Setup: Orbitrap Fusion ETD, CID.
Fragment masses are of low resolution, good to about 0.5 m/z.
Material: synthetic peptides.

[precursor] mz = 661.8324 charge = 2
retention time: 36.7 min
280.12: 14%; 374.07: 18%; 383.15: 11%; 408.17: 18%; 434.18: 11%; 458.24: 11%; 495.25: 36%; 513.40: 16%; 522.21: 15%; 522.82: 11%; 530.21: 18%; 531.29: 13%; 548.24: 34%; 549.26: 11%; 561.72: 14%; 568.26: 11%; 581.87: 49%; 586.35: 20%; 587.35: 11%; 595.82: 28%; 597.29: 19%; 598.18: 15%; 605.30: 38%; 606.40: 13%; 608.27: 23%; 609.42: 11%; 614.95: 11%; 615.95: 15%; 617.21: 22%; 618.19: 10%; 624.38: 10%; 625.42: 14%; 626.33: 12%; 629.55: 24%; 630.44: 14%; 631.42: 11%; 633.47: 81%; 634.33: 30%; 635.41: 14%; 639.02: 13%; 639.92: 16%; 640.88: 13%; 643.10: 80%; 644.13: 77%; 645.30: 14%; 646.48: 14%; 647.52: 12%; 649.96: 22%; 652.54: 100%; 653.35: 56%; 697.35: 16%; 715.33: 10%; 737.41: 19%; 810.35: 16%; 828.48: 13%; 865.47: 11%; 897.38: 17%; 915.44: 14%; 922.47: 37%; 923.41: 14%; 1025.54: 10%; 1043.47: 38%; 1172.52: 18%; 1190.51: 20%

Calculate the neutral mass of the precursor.
Neutral mass = 2 × (m/z − 1.00728) = 1321.650 Da.

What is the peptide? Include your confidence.
EASIGQELSKFN
Chance of being right: 99%
Other candidates: none in contention

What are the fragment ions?
y2: 280.12
y3: 408.17
y4: 495.25
y5: 608.27
y6: 737.41
y7: 865.47
y8: 922.47
y10²⁺: 561.72
y11²⁺: 597.29
b5: 458.24
b6: 586.35
b7: 715.33
b8: 828.48
b9: 915.44
b10: 1043.47
b11: 1190.51
b4-H2O: 383.15
b6-H2O: 568.26
b7-H2O: 697.35
b8-H2O: 810.35
b9-H2O: 897.38
b10-H2O: 1025.54
b11-H2O: 1172.52
parent-H2O²⁺: 652.54
y5 isotope: 609.42
y8 isotope: 923.41